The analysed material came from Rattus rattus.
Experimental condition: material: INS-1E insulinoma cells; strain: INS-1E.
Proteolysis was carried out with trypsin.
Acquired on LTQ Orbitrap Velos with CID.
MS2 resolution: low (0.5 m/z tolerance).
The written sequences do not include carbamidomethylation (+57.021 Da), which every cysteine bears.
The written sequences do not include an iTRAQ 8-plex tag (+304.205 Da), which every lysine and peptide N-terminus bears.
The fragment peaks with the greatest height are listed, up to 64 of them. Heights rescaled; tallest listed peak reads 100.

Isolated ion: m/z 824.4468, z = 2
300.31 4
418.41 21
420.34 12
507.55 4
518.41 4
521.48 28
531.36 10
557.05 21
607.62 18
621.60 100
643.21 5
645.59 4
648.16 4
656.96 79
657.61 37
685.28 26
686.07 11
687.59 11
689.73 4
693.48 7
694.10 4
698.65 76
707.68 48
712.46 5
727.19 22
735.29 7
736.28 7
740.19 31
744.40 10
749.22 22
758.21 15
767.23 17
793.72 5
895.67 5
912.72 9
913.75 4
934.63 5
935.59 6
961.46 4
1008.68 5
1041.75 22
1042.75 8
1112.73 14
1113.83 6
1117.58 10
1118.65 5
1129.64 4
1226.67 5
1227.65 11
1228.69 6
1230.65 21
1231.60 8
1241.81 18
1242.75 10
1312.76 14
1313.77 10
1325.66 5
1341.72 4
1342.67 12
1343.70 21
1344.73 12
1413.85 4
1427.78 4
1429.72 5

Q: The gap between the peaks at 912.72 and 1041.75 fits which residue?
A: Gap of 129.03 observed, consistent with residue mass 129.04 for glutamate (E).

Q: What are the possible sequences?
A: LIRGPAEAEATTD
Certainty: 0.99

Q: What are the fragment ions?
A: 418.41 is b1, 518.41 is y5-H2O, 521.48 is b7++, 531.36 is b2, 557.05 is b8++, 621.60 is b9++, 656.96 is b10++, 687.59 is b3, 698.65 is b11-H2O++, 707.68 is b11++, 758.21 is b12++, 895.67 is b6-NH3, 912.72 is b6, 913.75 is b6 isotope, 961.46 is y10, 1041.75 is b7, 1042.75 is b7 isotope, 1112.73 is b8, 1113.83 is b8 isotope, 1117.58 is y11, 1118.65 is y11 isotope, 1230.65 is y12, 1231.60 is y12 isotope, 1241.81 is b9, 1242.75 is b9 isotope, 1312.76 is b10, 1313.77 is b10 isotope, 1413.85 is b11